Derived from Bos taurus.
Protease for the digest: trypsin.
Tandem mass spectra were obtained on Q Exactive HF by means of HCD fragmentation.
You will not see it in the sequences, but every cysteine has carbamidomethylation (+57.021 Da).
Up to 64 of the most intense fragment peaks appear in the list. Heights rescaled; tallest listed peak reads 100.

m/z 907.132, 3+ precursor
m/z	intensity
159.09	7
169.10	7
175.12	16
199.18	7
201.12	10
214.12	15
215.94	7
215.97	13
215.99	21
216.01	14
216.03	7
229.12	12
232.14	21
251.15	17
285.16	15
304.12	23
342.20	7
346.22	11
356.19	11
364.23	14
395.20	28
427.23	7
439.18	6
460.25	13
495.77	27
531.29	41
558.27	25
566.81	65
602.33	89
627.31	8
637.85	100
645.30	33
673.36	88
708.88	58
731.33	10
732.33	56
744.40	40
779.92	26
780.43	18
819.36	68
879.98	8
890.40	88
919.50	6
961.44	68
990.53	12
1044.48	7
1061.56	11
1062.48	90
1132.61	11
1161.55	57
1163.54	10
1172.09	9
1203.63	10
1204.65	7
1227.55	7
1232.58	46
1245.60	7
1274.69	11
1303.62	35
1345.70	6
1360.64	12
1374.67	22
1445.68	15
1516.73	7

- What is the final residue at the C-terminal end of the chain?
  Arginine (R).

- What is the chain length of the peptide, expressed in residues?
  Peptide length = 30 residues.

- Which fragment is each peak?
  y1 (175.12); int(VT) (201.12); int(AAA) (214.12); y2 (232.14); b2 (251.15); int(AAAA) (285.16); b3-H2O (346.22); b3 (364.23); y3 (395.20); b10++ (460.25); b11++ (495.77); b12++ (531.29); y4 (558.27); b13++ (566.81); b14++ (602.33); b15++ (637.85); y5 (645.30); b16++ (673.36); b17++ (708.88); y6 (732.33); b18++ (744.40); b19++ (779.92); y7 (819.36); b21++ (879.98); y8 (890.40); b10 (919.50); y9 (961.44); b11 (990.53); y10-H2O (1044.48); b12 (1061.56); y10 (1062.48); b13 (1132.61); y11 (1161.55); y12 (1232.58); b15 (1274.69); y13 (1303.62); b16 (1345.70); y14 (1374.67); y15 (1445.68); y16 (1516.73)

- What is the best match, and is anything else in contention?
  - HLLPTSGAAAAAAAAAAAAVTAASSSYYGR (confident, 99%)

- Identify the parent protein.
  RNA-binding protein 4 (RBM4, Q3MHX3), residues 275 to 304.